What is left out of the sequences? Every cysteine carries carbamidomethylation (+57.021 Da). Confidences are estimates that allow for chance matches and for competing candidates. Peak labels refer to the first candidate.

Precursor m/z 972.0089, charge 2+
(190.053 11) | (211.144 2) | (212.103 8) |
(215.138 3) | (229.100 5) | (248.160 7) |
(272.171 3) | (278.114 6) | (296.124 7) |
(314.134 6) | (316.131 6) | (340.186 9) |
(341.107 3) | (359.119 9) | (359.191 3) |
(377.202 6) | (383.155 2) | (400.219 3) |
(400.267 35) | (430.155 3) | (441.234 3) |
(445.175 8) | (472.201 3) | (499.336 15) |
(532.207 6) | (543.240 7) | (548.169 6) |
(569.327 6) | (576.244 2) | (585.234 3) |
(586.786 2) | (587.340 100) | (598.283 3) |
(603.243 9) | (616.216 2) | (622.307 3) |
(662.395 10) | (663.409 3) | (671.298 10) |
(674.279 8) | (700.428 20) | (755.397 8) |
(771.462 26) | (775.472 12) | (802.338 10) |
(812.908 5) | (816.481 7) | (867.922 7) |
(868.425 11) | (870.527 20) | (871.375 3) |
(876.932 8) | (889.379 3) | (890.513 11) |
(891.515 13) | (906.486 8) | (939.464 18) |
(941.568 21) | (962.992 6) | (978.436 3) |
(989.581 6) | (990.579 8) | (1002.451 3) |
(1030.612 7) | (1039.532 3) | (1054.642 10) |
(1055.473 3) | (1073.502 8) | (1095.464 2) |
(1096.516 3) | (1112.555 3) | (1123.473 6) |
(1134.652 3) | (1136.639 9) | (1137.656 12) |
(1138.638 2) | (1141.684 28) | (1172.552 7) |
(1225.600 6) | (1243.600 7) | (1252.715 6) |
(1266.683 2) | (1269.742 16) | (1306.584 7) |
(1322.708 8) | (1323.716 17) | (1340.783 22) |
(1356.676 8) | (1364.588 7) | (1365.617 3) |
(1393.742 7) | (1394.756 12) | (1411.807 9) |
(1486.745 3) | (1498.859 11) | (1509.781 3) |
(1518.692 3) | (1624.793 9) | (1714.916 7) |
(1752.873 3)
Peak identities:
y5: 587.340
y11: 1141.684
y7: 771.462
y13: 1340.783
y9: 941.568
y6: 700.428
y8: 870.527
y12: 1269.742
y15: 1498.859
y10: 1054.642
b8: 802.338
y14: 1411.807
int. PLQ(deam): 340.186
b6: 603.243
b4: 445.175
b14: 1356.676
b11: 1073.502
y18++: 906.486
b7: 674.279
int. PSE-H2O: 296.124
y17: 1714.916
b13: 1243.600
y2: 248.160
b12: 1172.552
int. PSESAA: 543.240
int. PSE: 314.134
b5: 532.207
precursor-H2O++: 962.992
y3: 377.202
y12-NH3: 1252.715
b3: 316.131
y5-H2O: 569.327
b13-H2O: 1225.600
b2: 229.100
b6-H2O: 585.234
b10: 1002.451
int. PLQ(deam)T: 441.234
y3-H2O: 359.191
b9: 889.379
int. PSESA: 472.201
b11-H2O: 1055.473
int. AQSL: 400.219
int. LP: 211.144
Possible sequences:
- MPSESAAQSLAVALPLQ(deam)TK (confidence 0.99)
PTMs: deamidation on Q17
Monoisotopic mass: 1942.0081 Da
Precursor error: -2.5 ppm
Explained intensity: 54%
Protein: Pleiotropic regulator 1 (PLRG1, O43660)
Location: 117-135
Taxon: Homo sapiens

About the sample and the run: The material is from Homo sapiens. Sample conditions: run type: fraction series; material: cell lysate tryptic digest; method: 2D SCX-RP UHPLC-MS/MS, long gradients; fraction: SCX 20 mM salt step. The enzyme used for digestion was trypsin. The fragmentation method was HCD.